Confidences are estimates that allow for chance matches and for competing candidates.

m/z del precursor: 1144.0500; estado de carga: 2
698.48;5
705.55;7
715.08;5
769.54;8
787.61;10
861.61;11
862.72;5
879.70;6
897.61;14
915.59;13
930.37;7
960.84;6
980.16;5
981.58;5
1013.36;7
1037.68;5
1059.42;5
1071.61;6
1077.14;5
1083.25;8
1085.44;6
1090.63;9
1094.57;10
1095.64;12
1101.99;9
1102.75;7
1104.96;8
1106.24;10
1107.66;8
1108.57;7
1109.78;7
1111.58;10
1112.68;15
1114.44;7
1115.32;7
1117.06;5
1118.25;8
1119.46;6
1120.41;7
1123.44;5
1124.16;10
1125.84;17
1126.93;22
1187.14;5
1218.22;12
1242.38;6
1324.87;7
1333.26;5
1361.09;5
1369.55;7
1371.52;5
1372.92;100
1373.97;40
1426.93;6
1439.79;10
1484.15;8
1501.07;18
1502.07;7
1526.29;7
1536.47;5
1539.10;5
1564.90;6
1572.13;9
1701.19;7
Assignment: DEALGTEAQPDTVVGVEEGATAK (90%)
Formula: C95H155N25O40
Backbone bonds with an ion: 7 of 22
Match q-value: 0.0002
Neutral mass: 2286.085 Da
Stretches of unproven order: D1-T6, P10-V13, G15-V16, E17-K23
Fragment assignments:
mz,ion
698.48,b(7)-H2O
705.55,y(7)
769.54,b(8)-H2O
787.61,b(8) or y(8)-NH3
861.61,y(9)
862.72,y(9) isotope
897.61,b(9)-H2O
915.59,b(9)
960.84,y(10)
1109.78,b(11)-H2O
1372.92,y(14)
1373.97,y(14) isotope
1426.93,b(14)
1501.07,y(15)
1502.07,y(15) isotope
1564.90,b(16)-H2O
1572.13,y(16)
1701.19,y(17)

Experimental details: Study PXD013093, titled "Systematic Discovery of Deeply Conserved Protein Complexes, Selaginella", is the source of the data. Derived from Selaginella moellendorffii. Cleaved with trypsin. Mass spectrometer used: Orbitrap Fusion Lumos. Low-resolution MS/MS; allow 0.5 m/z on fragment masses.